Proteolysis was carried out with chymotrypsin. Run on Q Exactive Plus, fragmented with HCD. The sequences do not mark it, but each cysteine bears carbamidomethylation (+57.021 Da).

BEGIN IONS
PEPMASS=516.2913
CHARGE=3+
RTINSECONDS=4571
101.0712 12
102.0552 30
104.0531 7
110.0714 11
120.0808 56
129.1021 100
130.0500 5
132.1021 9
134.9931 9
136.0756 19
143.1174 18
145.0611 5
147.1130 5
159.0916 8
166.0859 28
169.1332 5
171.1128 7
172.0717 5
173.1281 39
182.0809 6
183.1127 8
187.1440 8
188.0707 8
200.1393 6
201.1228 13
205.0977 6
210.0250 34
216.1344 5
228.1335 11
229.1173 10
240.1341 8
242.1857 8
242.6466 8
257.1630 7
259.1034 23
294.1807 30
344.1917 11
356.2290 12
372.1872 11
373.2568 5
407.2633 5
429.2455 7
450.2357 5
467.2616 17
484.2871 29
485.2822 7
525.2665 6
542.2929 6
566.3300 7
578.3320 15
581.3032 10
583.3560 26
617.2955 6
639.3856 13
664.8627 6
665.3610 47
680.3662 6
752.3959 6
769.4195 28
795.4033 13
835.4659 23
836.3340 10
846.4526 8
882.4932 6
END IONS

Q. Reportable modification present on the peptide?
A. No modifications to list.

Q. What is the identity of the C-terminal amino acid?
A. F (phenylalanine).

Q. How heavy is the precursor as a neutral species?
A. That works out to 1545.852 Da: (m/z − 1.00728) × 3.

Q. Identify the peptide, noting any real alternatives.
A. KQVQVEGLSGNIKF
Posterior probability: 99%

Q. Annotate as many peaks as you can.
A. immonium Q (101.0712); immonium E (102.0552); b2-18^2+ (120.0808); y1 (166.0859); b2-17 (240.1341); b4^2+ (242.6466); b2 (257.1630); internal-SGN (259.1034); y2 (294.1807); b3 (356.2290); internal-LSGN (372.1872); y3 (407.2633); b4-17 (467.2616); b4 (484.2871); b5-17 (566.3300); y5 (578.3320); b5 (583.3560); y6 (665.3610); b7-17 (752.3959); b7 (769.4195); y8 (835.4659)